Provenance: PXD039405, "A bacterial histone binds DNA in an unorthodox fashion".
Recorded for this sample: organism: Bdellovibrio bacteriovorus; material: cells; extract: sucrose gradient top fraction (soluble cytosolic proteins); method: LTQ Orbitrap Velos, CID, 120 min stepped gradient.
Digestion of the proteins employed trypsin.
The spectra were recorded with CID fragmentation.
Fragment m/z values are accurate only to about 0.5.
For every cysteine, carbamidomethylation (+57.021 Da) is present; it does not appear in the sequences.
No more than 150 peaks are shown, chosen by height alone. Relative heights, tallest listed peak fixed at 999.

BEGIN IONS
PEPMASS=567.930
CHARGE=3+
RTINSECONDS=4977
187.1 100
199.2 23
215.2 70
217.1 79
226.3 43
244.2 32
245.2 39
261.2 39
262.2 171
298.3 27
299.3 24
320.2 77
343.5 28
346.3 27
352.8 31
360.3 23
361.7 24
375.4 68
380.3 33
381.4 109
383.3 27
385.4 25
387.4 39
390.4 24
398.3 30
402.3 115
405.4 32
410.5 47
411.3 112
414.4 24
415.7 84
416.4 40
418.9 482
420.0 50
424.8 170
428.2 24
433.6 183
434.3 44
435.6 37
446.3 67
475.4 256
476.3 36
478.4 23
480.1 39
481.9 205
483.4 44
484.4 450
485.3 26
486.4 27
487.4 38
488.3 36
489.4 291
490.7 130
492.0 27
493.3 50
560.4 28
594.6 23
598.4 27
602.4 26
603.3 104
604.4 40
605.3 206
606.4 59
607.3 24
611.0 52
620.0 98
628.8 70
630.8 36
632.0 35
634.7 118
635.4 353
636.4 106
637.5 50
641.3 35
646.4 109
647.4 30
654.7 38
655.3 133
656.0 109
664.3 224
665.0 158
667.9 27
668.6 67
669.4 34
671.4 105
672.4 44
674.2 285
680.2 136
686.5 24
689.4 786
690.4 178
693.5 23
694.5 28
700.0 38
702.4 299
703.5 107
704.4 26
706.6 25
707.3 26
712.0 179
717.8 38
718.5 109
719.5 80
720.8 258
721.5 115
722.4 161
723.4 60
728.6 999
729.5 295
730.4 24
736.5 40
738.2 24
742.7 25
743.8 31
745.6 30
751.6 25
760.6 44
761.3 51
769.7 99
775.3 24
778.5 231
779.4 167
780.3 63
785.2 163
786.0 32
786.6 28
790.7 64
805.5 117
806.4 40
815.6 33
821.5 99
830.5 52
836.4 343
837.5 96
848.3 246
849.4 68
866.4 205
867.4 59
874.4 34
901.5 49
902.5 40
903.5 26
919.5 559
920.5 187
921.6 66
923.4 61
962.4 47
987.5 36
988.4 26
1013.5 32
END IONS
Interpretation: RFDTDSGSFENAIDK
Certainty: 0.99
Next best: none found
Chemical formula: C72H108N20O28 | Calculated monoisotopic mass: 1700.7642 Da | Share of listed intensity explained: 33% | Bonds covered: 9 of 14 | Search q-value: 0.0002 | Protein match: DUF2066 domain-containing protein (Bd2077, Q6MLD5) | Species: Bdellovibrio bacteriovorus | Residues the ladder does not order: R1-D5, G7-S8
Ion assignments: y2 at 262.2, y7(2+) at 418.9, b8-18(2+) at 424.8, y4 at 446.3, y9(2+) at 490.7, y5 at 560.4, b5 at 635.4, b5 iso1 at 636.4, b12-18(2+) at 655.3, b12(2+) at 664.3, y6-18 at 671.4, y6 at 689.4, y6 iso1 at 690.4, b13-18(2+) at 712.0, b13(2+) at 720.8, b6 at 722.4, b6 iso1 at 723.4, b14(2+) at 778.5, y7 at 836.4, y7 iso1 at 837.5, b8-18 at 848.3, b8-18 iso1 at 849.4, b8 at 866.4, b8 iso1 at 867.4, b9 at 1013.5